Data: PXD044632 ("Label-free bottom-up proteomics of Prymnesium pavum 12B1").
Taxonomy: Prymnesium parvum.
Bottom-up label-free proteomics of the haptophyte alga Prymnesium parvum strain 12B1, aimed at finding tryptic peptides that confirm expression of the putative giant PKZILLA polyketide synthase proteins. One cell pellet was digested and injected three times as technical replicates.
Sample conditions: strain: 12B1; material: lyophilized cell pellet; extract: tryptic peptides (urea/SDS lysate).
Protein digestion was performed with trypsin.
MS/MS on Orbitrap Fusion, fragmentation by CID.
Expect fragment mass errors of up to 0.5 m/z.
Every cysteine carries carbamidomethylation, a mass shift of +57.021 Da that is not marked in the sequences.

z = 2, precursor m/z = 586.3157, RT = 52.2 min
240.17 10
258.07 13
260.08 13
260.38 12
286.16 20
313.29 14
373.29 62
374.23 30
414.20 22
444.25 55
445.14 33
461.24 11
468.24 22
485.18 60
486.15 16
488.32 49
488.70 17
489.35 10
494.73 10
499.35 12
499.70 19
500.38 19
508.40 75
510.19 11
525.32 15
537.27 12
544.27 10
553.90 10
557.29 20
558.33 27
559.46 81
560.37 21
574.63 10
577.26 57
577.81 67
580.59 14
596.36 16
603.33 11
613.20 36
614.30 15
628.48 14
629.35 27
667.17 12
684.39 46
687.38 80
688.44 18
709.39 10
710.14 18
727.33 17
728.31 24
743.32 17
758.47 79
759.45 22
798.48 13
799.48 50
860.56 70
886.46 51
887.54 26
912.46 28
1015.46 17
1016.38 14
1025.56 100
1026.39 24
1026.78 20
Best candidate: GVEQAQADLIK [confident]
Elemental formula: C50H86N14O18; Calculated mass: 1170.6245 Da; Protein match: Uncharacterized protein (AB1Y20_006898, A0AB34IZP8); Protein's organism: Prymnesium parvum; Measured neutral mass: 1170.617 Da
Fragment assignments: 258.07: a3, 260.08: y2, 286.16: b3, 373.29: y3, 414.20: b4, 444.25: y8(2+), 468.24: b5-17, 485.18: b5, 486.15: b5 M+1, 488.32: y4, 508.40: y9(2+), 559.46: y5, 560.37: y5 M+1, 577.81: prec-18(2+), 596.36: b6-17, 613.20: b6, 614.30: b6 M+1, 684.39: b7, 687.38: y6, 688.44: y6 M+1, 758.47: y7, 759.45: y7 M+1, 799.48: b8, 886.46: y8, 887.54: y8 M+1, 912.46: b9, 1015.46: y9, 1016.38: y9 M+1, 1025.56: b10, 1026.39: b10 M+1